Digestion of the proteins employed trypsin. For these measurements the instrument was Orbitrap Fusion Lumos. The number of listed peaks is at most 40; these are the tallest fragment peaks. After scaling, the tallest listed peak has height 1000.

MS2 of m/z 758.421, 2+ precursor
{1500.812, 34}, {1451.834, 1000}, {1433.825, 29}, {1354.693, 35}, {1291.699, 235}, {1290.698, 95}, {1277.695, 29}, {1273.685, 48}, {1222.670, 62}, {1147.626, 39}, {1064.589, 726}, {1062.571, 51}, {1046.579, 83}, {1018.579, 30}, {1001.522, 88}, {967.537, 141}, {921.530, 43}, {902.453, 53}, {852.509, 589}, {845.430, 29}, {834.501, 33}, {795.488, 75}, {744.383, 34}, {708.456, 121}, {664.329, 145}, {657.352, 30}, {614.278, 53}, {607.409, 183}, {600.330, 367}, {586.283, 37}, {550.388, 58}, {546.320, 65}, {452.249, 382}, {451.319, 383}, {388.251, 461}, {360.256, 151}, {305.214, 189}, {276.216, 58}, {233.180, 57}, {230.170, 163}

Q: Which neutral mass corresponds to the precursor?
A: Take the m/z, subtract 1.00728, multiply what remains by 2, and you get 1514.827 Da.

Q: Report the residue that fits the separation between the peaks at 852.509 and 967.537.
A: The residue matching the gap of 115.028 is asparagine (N) with deamidation, residue mass 115.027.

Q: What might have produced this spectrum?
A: [+304.2071]-M[+15.9949]PN[+0.9840]GSTGVK[+304.2071] [confident]

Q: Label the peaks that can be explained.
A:
305.214 cleaved tag
451.319 y1
452.249 b1
550.388 y2
600.330 b3-64
607.409 y3
657.352 b4-64
664.329 b3
708.456 y4
744.383 b5-64
795.488 y5
834.501 y6-18
845.430 b6-64
852.509 y6
902.453 b7-64
967.537 y7
1001.522 b8-64
1046.579 y8-18
1064.589 y8